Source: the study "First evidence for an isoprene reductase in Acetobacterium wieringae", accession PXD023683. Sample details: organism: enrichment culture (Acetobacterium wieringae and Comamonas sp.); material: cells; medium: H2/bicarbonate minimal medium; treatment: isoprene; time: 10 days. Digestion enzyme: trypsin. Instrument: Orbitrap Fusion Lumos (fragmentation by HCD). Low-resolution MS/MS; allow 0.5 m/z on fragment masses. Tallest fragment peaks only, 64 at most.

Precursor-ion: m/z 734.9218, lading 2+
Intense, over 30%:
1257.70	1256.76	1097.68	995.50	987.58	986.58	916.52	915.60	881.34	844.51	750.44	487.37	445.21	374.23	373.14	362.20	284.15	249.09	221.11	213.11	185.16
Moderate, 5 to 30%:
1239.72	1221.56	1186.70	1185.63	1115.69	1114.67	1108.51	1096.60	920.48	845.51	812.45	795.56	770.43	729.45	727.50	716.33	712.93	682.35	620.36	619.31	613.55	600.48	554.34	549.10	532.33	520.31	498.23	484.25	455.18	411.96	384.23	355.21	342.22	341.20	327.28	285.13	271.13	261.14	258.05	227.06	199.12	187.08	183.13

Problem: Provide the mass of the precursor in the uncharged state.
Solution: The value is 1467.829 Da, the product of (m/z − 1.00728) and 2.

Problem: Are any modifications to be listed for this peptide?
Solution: No.

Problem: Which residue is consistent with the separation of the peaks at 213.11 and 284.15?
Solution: It works out to 71.04, which fits alanine (A) (residue mass 71.04).

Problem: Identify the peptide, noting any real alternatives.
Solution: VIAAQAADELLNIK
Match confidence: 99%

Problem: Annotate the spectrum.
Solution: a2 185.16; b2 213.11; b3 284.15; a4 327.28; b4 355.21; y3 374.23; y4 487.37; b6 554.34; y5 600.48; y6 729.45; y7 844.51; y7 13C 845.51; y8 915.60; y8 13C 916.52; y9 986.58; y9 13C 987.58; y10-H2O 1096.60; y10 1114.67; y10 13C 1115.69; y11 1185.63; y11 13C 1186.70; y12-NH3 1239.72; y12 1256.76; y12 13C 1257.70

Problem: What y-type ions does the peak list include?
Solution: y3, y4, y5, y6, y7, y8, y9, y10, y11 and y12.

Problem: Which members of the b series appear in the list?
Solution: b2, b3, b4 and b6.

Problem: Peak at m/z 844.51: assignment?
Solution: m/z 844.51 corresponds to y7, i.e. the last 7 residues (DELLNIK), charge 1+.

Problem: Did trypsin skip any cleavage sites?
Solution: The peptide contains none.